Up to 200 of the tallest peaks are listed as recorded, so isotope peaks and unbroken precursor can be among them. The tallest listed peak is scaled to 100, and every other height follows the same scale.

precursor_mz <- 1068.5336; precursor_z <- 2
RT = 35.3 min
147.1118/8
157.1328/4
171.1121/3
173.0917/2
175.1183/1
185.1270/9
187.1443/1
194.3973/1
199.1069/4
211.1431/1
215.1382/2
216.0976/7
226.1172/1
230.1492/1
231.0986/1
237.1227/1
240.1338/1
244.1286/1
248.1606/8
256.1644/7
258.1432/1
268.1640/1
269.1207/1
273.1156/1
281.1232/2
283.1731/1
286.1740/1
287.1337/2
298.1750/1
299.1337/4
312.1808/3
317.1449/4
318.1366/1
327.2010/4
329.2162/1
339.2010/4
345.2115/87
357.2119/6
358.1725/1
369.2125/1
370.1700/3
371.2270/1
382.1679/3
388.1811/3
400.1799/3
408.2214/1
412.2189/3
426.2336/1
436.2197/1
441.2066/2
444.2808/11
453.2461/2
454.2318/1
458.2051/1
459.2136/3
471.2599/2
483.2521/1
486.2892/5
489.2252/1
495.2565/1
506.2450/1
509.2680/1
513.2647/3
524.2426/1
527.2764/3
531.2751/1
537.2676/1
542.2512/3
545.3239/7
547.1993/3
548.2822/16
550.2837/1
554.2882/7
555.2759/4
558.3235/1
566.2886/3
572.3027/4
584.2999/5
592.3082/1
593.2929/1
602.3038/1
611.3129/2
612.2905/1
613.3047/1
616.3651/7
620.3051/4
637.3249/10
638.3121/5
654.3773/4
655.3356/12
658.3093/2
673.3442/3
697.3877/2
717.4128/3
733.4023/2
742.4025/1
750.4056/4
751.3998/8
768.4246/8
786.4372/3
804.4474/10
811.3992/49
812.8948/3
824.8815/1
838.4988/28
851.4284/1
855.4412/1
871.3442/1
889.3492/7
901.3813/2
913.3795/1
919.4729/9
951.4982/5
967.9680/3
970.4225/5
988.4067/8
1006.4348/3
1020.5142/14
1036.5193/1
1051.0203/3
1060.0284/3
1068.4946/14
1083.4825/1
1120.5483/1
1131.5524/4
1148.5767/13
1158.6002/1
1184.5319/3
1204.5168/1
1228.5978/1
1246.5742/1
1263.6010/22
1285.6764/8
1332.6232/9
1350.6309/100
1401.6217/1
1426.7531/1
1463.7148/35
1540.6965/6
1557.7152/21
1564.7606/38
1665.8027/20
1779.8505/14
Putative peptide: LAATNTTISDQTDSTATVPTK (0.99)
Mods: none
Formula: C88H150N24O37
Calculated monoisotopic mass: 2135.0594 Da
Precursor mass error: -3.1 ppm
Share of listed intensity explained: 64%
From protein: Alpha,alpha-trehalose-phosphate synthase [UDP-forming] 5 (TPS5, O23617)
Protein positions: 839-859
Taxon: Arabidopsis thaliana
Precursor neutral mass: 2135.053 Da
Termini: one end was not made by the enzyme
Order not fixed by the main ion series: L1-A2
Interpreted peaks:
y13	1350.63
y3	345.21
y15	1564.76
y14	1463.71
y12	1263.60
y16	1665.80
y10	1020.51
y17	1779.85
y11	1148.58
b7-H2O	655.34
y4	444.28
y8	804.45
b13	1332.62
b2	185.13
y9	919.47
y2	248.16
b8-H2O	768.42
y1	147.11
y5	545.32
y6	616.37
int TN	216.10
b6-H2O	554.29
b3	256.16
b4	357.21
int TNT-H2O	299.13
int PT	199.11
b6	572.30
b6-NH3	555.28
a2	157.13
y11-NH3	1131.55
b4-H2O	339.20
y3-H2O	327.20
int TNT	317.14
p-NH3++	1060.03
y7	717.41
b7	673.34
b8	786.44
int ATNT	388.18
int PT-CO	171.11
y19-NH3++	967.97
b5	471.26
int ATN	287.13
int AT	173.09
b5-H2O	453.25
int TI	215.14
int TVP	298.18
y2-H2O	230.15
int AAT-H2O	226.12
int AAT	244.13
b5-NH3	454.23
b9-H2O	855.44
int ATN-H2O	269.12
y12-NH3	1246.57
a4	329.22
int AATN	358.17
int ATVP	369.21
int TI-CO	187.14

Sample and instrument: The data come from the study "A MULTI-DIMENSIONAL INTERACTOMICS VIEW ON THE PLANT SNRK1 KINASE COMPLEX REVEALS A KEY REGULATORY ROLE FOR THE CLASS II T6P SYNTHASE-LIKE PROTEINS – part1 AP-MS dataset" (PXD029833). The biological source of the sample is Arabidopsis thaliana. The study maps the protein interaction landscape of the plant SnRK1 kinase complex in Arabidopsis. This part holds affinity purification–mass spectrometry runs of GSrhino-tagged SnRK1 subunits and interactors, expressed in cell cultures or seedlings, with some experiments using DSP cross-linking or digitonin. Protein cleavage by trypsin.